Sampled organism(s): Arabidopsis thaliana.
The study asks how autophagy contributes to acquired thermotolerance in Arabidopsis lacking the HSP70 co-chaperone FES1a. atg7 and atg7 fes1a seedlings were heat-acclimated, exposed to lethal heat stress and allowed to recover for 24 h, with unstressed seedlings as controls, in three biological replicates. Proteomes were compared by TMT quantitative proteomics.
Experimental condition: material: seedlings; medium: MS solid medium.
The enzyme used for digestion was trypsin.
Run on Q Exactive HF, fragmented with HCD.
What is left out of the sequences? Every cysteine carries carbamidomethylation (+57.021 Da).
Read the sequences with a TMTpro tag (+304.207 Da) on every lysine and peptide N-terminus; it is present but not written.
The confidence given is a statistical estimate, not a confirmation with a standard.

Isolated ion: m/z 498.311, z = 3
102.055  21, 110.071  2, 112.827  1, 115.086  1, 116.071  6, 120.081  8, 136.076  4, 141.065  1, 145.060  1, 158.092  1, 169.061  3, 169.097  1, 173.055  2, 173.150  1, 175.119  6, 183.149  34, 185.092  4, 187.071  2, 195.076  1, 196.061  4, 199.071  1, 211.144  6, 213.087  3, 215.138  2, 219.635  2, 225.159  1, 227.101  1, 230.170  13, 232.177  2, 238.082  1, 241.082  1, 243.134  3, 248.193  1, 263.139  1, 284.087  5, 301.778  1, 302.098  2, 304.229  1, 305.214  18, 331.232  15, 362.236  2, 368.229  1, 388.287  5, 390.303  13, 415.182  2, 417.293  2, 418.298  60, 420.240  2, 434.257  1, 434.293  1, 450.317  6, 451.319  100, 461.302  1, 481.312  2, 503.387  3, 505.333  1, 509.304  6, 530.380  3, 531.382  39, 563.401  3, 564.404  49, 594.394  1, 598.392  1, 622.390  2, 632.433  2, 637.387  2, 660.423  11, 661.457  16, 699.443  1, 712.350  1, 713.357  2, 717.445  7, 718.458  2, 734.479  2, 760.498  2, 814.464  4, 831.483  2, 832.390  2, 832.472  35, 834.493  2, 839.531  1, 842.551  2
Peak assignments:
y1 451.319
y2 564.404
y3 661.457
y3 2+ 331.232
b1 418.298
b2 531.382
b3 660.423
b4 717.445
b5 832.472
y1-NH3 434.293
b5-H2O 814.464
a1 390.303
a2 503.387
a3 632.433
int GD-CO 145.060
int EG-H2O 169.061
int GD 173.055
int PL-CO 183.149
int DP-CO 185.092
int EG 187.071
int PL 211.144
int DP 213.087
int LE-CO 215.138
int LE 243.134
int EGD-H2O 284.087
int EGD 302.098
int LEGD 415.182
E immonium 102.055
whole tag 305.214
Candidates, best first: {"LLEGDPLK": "99%"}
Modifications: only the fixed ones
Chemical formula: C56[13C]14H119N11[15N]4O19
Explained intensity: 79%
Backbone bonds with an ion: 7 of 7
Residues whose order the peaks leave open: none